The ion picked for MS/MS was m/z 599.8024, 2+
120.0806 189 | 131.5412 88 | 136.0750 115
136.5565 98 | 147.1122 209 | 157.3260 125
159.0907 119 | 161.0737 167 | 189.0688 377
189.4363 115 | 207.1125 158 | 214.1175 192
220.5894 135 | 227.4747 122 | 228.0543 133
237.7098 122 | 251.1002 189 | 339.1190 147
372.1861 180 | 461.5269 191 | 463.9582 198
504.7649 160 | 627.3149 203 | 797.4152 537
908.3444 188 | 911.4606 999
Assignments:
147.1122	y1+ +K
627.3149	y5+
797.4152	y7+ +AV
911.4606	y8+ +N
189.0688	b2+ +GM
161.0737	a2+
214.1175	internal VN
251.1002	internal SY
372.1861	internal NAVS
136.0750	immonium Y
ID: GMVNAVSYMVK
Estimated probability: 99%
Other contenders: none
Modified residues: none
Chemical formula: C52H87N13O15S2
Precursor error: +1.4 ppm
Intensity explained: 58%
Bond coverage: 5 of 10
Protein: Large ribosomal subunit protein uL30 (rpmD, A0A2K8UDI0)
Position in protein: 52-62
Organism: Candidatus Thiodictyon
Observed mass: 1197.590 Da
Order not shown by the fragments: G1-M2, A5-V6, S7-V10

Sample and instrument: The sample material stems from Candidatus Thiodictyon syntrophicum str. Cad16. Sample details: strain: Cad16T; genome: GCA_002813775.1; material: cells from in situ dialysis bag culture; medium: autotrophic Pfennig's medium II; setting: Lake Cadagno chemocline, in situ. The digestion used trypsin. Which instrument and fragmentation? Q Exactive and HCD.